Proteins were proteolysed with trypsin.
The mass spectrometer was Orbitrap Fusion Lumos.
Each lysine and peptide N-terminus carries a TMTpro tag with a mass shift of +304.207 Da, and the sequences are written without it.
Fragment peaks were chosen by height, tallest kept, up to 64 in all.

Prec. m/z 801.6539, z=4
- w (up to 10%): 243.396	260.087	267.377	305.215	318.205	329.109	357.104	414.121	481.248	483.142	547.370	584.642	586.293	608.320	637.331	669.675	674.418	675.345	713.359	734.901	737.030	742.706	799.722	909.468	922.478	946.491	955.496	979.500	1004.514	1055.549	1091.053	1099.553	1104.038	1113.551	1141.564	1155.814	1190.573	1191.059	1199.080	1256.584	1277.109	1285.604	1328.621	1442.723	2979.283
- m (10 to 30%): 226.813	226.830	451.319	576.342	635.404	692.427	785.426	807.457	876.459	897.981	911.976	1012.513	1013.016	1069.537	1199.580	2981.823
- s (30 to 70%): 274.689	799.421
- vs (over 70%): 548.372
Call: RDVRPPAGWEEPGASNNSGDN(deam)GSPK, 0.99
Mods: deamidation on N21 | Precursor mass error: -0.7 ppm | Share of listed intensity explained: 73% | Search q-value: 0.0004 | Measured neutral mass: 3202.586 Da | Stretches of unproven order: R1-D2, V3-E10, P12-G13
Fragment annotation: y(1) 451.32, y(2) 548.37, y(2)++ 274.69, y(3) 635.40, y(3)++ 318.21, y(4) 692.43, y(5) 807.46, y(6) 922.48, y(7) 979.50, b(2) 576.34, b(10)++ 734.90, b(11)++ 799.42, b(13)++ 876.46, b(13)+++ 584.64, b(14)++ 911.98, b(14)+++ 608.32, b(15)++ 955.50, b(15)+++ 637.33, b(16)++ 1012.51, b(16)+++ 675.35, b(17)++ 1069.54, b(17)+++ 713.36, b(19)++ 1141.56, b(20)++ 1199.08, b(20)+++ 799.72, b(21)++ 1256.58, b(23)++ 1328.62, y(4)-H2O 674.42, y(7)-H2O++ 481.25, b(15)-H2O++ 946.49, b(18)-H2O++ 1104.04, b(20)-NH3++ 1190.57, internal-SGD 260.09, cleaved tag 305.22, b(16)++ M+1 1013.02, b(20)++ M+1 1199.58